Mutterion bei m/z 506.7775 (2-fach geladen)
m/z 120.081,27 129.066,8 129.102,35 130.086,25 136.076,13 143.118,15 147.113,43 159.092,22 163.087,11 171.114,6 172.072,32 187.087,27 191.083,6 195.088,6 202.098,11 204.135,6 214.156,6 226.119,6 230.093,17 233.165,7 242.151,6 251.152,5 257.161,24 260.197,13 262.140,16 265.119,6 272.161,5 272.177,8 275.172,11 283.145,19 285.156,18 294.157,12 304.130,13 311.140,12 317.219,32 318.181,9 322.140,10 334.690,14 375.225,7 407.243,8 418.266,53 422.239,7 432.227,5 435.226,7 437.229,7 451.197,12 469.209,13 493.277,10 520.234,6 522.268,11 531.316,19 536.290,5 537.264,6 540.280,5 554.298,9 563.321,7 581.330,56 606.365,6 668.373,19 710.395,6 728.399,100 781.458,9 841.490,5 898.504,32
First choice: (carb)-AGLFYTGIK [confident, 99%]
Calculated monoisotopic mass: 1011.5389 Da; Intensity explained: 65%; Bonds covered: 8 of 8; Source protein: Baculoviral IAP repeat-containing protein 1 (NAIP, Q13075); Taxon: Homo sapiens; Neutral mass: 1011.540 Da; Residues the ladder does not order: none
What each peak is:
m/z 120.081,27 [immonium F] 129.066,8 [?] 129.102,35 [y1-18] 130.086,25 [y1-17] 136.076,13 [immonium Y] 143.118,15 [GL-28 internal] 147.113,43 [y1] 159.092,22 [?] 163.087,11 [?] 171.114,6 [GL internal] 172.072,32 [b2] 187.087,27 [?] 191.083,6 [?] 195.088,6 [?] 202.098,11 [?] 204.135,6 [?] 214.156,6 [?] 226.119,6 [?] 230.093,17 [?] 233.165,7 [?] 242.151,6 [?] 251.152,5 [?] 257.161,24 [a3] 260.197,13 [y2] 262.140,16 [?] 265.119,6 [YT internal] 272.161,5 [TGI internal] 272.177,8 [?] 275.172,11 [?] 283.145,19 [FY-28 internal] 285.156,18 [b3] 294.157,12 [?] 304.130,13 [YTG-18 internal] 311.140,12 [FY internal] 317.219,32 [y3] 318.181,9 [GLF internal] 322.140,10 [YTG internal] 334.690,14 [?] 375.225,7 [?] 407.243,8 [?] 418.266,53 [y4] 422.239,7 [?] 432.227,5 [b4] 435.226,7 [YTGI internal] 437.229,7 [?] 451.197,12 [?] 469.209,13 [FYTG internal] 493.277,10 [?] 520.234,6 [?] 522.268,11 [?] 531.316,19 [?] 536.290,5 [?] 537.264,6 [?] 540.280,5 [?] 554.298,9 [?] 563.321,7 [y5-18] 581.330,56 [y5] 606.365,6 [?] 668.373,19 [?] 710.395,6 [y6-18] 728.399,100 [y6] 781.458,9 [?] 841.490,5 [y7] 898.504,32 [y8]

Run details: Material from Homo sapiens was analysed. Sample conditions: clinical group: histologically normal; time: adult; material: monocytes; extract: basic reversed-phase peptide fractionation; method: basic reversed-phase fractionation, LTQ Orbitrap Elite; fraction: 19. The proteins underwent trypsin digestion. Fragmented using HCD.